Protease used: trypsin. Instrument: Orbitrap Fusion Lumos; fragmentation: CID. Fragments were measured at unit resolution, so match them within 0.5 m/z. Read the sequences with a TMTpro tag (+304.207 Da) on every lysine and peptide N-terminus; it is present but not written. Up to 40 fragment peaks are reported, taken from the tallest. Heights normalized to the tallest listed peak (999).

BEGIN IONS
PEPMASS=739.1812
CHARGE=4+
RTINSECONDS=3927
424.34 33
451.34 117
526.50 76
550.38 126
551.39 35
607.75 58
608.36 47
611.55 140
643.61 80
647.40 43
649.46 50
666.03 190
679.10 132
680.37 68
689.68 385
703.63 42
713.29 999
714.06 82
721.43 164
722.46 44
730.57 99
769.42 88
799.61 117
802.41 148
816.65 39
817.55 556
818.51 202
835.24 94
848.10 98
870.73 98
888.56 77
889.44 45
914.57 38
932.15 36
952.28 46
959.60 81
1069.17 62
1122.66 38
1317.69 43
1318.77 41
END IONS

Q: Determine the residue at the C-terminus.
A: Residue: lysine (K).

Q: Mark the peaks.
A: 451.34: y1 +K, 550.38: y2 +V, 649.46: y3 +V, 817.55: y5 +PA, 888.56: y6 +A, 959.60: y7 +A, 1122.66: y8 +Y, 799.61: y13 2+, 870.73: y15 2+ +AA, 952.28: y16 2+ +Y, 647.40: b4, 914.57: b7 +PVA, 526.50: b8 2+ +H, 607.75: b9 2+ +Y, 679.10: b11 2+ +AA, 848.10: b15 2+, 611.55: b16 3+ +H, 689.68: b18 3+ +YA, 1069.17: b19 2+ +A, 713.29: b19 3+, 769.42: b21 3+ +PA, 802.41: b22 3+ +V, 666.03: y10 2+ or b17 3+, 835.24: y14 2+ or b23 3+, 551.39: y2 iso1, 818.51: y5 iso1, 889.44: y6 iso1

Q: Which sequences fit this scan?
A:
* TVAAPVAHYAAPAVAHYAAPAVVK (very strong, 99%)